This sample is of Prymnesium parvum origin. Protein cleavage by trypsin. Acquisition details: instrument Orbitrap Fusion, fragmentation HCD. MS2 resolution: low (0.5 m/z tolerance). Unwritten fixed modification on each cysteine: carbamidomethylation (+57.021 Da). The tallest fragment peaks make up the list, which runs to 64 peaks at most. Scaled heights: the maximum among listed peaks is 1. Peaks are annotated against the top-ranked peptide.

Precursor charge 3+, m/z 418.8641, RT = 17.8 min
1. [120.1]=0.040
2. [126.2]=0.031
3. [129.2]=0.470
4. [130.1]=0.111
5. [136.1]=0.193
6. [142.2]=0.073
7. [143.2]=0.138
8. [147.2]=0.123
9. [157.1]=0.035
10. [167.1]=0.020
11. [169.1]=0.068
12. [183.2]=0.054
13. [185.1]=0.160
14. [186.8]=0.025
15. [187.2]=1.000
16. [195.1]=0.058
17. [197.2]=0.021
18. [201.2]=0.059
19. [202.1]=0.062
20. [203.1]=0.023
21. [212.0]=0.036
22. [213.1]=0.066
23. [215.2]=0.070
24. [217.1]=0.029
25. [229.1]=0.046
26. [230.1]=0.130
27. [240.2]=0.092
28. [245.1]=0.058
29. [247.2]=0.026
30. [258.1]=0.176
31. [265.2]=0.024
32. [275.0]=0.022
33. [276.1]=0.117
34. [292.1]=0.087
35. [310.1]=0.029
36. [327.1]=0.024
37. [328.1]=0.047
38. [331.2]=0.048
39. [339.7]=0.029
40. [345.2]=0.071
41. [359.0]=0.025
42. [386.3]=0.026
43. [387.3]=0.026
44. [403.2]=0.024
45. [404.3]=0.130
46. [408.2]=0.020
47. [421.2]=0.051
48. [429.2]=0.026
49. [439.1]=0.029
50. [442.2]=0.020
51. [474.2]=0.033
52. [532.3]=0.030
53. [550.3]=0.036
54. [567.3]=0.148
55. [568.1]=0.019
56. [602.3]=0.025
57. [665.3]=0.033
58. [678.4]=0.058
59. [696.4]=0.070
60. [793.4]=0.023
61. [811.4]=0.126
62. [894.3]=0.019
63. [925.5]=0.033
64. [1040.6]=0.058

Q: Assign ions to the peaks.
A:
| m/z | ion |
|---|---|
| 187.2 | a2 |
| 129.2 | y1-H2O |
| 136.1 | immonium Y |
| 258.1 | y2-H2O |
| 567.3 | y4 |
| 404.3 | y3 |
| 811.4 | y6 |
| 147.2 | y1 |
| 276.1 | y2 |
| 696.4 | y5 |
| 215.2 | b2 |
| 1040.6 | y8 |
| 678.4 | y5-H2O |
| 550.3 | y4-NH3 |
| 925.5 | y7 |
| 387.3 | y3-NH3 |
| 386.3 | y3-H2O |
| 793.4 | y6-H2O |
| 197.2 | b2-H2O |

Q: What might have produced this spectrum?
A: TLDNDEYKEK [99%]

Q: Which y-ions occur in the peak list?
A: y1, y2, y3, y4, y5, y6, y7 and y8.

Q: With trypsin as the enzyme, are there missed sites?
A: 1 found, after K8.

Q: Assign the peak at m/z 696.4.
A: m/z 696.4 is y5: the last 5 residues (EYKEK), charge 1+.

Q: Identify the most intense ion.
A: The signal at m/z 187.2 is annotated a2: the first 2 residues (TL), charge 1+, minus CO.